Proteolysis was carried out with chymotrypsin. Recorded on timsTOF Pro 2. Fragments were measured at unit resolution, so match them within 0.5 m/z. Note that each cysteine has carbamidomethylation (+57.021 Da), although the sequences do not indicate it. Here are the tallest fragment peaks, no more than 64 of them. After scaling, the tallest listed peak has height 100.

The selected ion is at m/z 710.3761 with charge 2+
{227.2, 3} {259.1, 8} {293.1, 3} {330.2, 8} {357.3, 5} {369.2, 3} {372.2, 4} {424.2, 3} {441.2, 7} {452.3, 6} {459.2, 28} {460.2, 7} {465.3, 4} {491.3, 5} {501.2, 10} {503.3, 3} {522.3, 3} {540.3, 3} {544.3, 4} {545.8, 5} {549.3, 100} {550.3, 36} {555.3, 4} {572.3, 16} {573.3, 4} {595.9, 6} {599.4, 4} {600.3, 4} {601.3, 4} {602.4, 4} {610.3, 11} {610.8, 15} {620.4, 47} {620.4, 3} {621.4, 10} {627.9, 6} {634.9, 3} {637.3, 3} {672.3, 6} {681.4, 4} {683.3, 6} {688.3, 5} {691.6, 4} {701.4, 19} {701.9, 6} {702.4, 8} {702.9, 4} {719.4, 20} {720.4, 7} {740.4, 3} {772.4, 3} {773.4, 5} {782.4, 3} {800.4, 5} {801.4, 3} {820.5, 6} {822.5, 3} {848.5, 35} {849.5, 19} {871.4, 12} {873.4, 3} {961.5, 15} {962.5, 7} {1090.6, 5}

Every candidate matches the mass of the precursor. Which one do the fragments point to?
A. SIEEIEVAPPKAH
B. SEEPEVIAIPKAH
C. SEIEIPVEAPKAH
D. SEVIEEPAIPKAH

A

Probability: 0.99
Peak assignments:
ion	m/z
y2	227.2
b3	330.2
b4-H2O	441.2
y4	452.3
b4	459.2
b4 M+1	460.2
a5	544.3
y10^2	545.8
y5	549.3
y5 M+1	550.3
b5	572.3
b5 M+1	573.3
y11^2	610.3
y6	620.4
b6-H2O	683.3
y7	719.4
y7 M+1	720.4
a7	772.4
b7-H2O	782.4
b7	800.4
b7 M+1	801.4
y8	848.5
y8 M+1	849.5
b8	871.4
y9	961.5
y9 M+1	962.5
y10	1090.6